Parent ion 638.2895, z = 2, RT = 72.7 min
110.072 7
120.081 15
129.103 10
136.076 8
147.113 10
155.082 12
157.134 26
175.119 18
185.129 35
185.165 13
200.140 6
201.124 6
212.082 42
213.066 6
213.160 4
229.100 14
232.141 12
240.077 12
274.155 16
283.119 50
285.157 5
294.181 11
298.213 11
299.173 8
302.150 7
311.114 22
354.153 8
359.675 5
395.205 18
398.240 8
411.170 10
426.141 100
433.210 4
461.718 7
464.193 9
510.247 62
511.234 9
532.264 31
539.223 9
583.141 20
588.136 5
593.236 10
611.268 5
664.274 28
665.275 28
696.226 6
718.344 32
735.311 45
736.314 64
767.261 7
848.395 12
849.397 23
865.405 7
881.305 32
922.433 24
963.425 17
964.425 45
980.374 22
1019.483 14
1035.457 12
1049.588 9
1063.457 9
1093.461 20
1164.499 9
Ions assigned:
| m/z | ion |
|---|---|
| 175.119 | y_1 |
| 232.141 | y_2 |
| 395.205 | y_3 |
| 532.264 | y_4 |
| 718.344 | y_5 |
| 359.675 | y_5^2 |
| 865.405 | y_6 |
| 433.210 | y_6^2 |
| 922.433 | y_7 |
| 461.718 | y_7^2 |
| 1019.483 | y_8 |
| 510.247 | y_8^2 |
| 354.153 | b_3 |
| 411.170 | b_4 |
| 229.100 | a_2 |
| 302.150 | internal PGF |
| 110.072 | immonium H |
| 120.081 | immonium F |
| 136.076 | immonium Y |
Putative peptide: C[Pyro-carbamidomethyl]LPGFWHYGR (75%); or other (25%)

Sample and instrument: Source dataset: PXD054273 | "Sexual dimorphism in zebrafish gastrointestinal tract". Sample species: Danio rerio. Conditions of this sample: material: gastrointestinal tract. Proteolytic enzyme: trypsin. MS instrument: Q Exactive HF | fragmentation: HCD.